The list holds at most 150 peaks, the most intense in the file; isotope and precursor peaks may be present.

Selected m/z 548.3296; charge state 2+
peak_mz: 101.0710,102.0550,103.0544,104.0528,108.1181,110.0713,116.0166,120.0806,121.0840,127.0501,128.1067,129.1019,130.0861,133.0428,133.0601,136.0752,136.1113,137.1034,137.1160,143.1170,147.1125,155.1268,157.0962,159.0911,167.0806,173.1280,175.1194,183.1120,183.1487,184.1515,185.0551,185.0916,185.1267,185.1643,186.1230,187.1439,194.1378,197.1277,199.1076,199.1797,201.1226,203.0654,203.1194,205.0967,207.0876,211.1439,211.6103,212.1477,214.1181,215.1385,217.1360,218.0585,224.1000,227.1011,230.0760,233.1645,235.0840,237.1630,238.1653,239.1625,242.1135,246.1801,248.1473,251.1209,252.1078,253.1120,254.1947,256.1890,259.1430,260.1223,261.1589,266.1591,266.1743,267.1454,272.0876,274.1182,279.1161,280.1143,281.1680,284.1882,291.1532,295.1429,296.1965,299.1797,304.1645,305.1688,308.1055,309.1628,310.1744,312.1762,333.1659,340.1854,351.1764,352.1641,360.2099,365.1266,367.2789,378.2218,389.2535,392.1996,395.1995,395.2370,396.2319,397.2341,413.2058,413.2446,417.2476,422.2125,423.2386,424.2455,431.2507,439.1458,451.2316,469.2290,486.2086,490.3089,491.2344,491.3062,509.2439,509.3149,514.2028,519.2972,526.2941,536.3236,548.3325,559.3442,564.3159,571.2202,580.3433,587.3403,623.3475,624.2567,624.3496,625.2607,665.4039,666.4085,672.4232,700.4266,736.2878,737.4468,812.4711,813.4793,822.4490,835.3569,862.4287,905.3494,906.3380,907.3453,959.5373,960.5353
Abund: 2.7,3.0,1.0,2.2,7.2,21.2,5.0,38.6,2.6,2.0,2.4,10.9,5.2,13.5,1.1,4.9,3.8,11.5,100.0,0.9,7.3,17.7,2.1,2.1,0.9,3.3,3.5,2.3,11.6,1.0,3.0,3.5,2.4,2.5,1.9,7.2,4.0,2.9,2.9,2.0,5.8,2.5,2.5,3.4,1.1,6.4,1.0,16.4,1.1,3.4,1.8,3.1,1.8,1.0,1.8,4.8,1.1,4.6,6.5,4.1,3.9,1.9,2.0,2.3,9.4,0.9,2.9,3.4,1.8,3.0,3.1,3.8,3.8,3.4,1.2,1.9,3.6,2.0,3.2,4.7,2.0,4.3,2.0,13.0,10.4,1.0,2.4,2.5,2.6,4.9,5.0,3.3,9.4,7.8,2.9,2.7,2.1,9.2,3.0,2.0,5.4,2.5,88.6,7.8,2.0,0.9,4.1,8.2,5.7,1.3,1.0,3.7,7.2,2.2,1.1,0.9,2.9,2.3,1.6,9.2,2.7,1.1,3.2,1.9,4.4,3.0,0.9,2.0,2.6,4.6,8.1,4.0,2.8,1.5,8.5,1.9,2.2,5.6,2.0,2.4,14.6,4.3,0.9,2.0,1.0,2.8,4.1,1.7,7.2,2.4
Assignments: y1 = 155.1268 | y2 = 212.1477 | y3 = 299.1797 | y4 = 396.2319 | y5 = 509.3149 | y7 = 665.4039 | y8 = 812.4711 | y9 = 959.5373 | b3 = 431.2507 | b5 = 587.3403 | b6 = 700.4266 | y1-H2O = 137.1160 | y2-H2O = 194.1378 | y3-H2O = 281.1680 | y4-H2O = 378.2218 | y5-H2O = 491.3062 | b2-H2O = 266.1743 | b3-H2O = 413.2446 | a2 = 256.1890 | a5 = 559.3442 | prec++ = 548.3325 | internal PSG-H2O = 224.1000 | internal PSG = 242.1135 | internal FGV = 304.1645 | internal FFG = 352.1641 | internal FGVI = 417.2476 | internal FFGV = 451.2316 | Imm-F = 120.0806 | Imm-F 13C = 121.0840 | internal FGV 13C = 305.1688 | y4 13C = 397.2341 | y7 13C = 666.4085 | y8 13C = 813.4793 | y9 13C = 960.5353
First choice: K(+8.01)FFGVIPSGK(+8.01)
Certainty: confident, 99%
Mods: a heavy SILAC label on K1 and a heavy SILAC label on K10; Elemental formula: C41[13C]12H82N8[15N]4O12; Precursor error: -1.2 ppm; Share of listed intensity explained: 51%; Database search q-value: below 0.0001

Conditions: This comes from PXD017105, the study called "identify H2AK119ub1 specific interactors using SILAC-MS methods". Sample source (organism): Homo sapiens. Sample details: strain: HEK293T; material: nuclear extract pull-down; extract: mononucleosome pull-down, in-gel digest; bait: H2AK119ub1 mononucleosome and unmodified H2A mononucleosome mixed. Digestion was done with trypsin. Data were collected with HCD fragmentation on Q Exactive.